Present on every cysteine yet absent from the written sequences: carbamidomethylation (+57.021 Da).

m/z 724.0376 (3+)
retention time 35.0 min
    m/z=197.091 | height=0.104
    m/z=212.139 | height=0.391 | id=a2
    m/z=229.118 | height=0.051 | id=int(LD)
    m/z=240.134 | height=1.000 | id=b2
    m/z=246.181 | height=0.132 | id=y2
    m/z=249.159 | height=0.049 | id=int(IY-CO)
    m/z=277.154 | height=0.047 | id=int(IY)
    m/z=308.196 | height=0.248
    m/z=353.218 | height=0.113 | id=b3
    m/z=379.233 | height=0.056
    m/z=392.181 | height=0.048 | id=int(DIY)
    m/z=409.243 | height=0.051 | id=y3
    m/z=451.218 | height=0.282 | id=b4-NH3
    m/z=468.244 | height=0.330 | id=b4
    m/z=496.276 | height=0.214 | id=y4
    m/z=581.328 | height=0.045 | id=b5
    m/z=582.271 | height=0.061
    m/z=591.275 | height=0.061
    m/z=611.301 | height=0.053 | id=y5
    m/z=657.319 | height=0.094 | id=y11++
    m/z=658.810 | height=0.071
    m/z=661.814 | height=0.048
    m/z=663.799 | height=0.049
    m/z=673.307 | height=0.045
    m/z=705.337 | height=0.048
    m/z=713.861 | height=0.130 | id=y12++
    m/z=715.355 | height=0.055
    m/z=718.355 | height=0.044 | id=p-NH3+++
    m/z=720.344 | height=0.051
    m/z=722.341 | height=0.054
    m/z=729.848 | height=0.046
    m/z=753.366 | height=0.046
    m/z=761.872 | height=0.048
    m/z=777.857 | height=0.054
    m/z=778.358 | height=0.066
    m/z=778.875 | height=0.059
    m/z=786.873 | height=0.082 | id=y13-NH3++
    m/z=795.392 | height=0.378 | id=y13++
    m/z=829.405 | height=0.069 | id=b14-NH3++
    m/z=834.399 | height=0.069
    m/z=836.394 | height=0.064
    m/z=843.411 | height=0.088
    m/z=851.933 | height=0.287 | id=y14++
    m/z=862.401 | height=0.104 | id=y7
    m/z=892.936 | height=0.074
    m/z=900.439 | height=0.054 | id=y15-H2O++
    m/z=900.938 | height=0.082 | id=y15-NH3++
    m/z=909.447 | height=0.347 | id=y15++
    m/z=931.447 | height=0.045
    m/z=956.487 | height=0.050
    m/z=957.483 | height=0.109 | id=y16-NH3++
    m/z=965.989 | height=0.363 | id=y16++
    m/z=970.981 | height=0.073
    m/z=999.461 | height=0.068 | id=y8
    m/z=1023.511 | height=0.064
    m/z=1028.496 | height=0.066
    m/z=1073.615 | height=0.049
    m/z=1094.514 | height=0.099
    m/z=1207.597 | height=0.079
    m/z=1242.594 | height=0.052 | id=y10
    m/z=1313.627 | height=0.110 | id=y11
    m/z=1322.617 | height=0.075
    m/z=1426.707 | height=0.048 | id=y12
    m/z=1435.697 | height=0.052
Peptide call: [Delta:H(2)C(2)]-VNLDIYLASRHHNDSYVK (prob. 0.80); or other (prob. 0.20)

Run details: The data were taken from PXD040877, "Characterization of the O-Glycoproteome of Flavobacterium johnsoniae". Sample source (organism): Flavobacterium johnsoniae UW101. Experimental condition: strain: UW101; extract: SDS-PAGE gel bands, trypsin digest. Digest: trypsin. The experiment used Orbitrap Fusion Lumos as its mass spectrometer.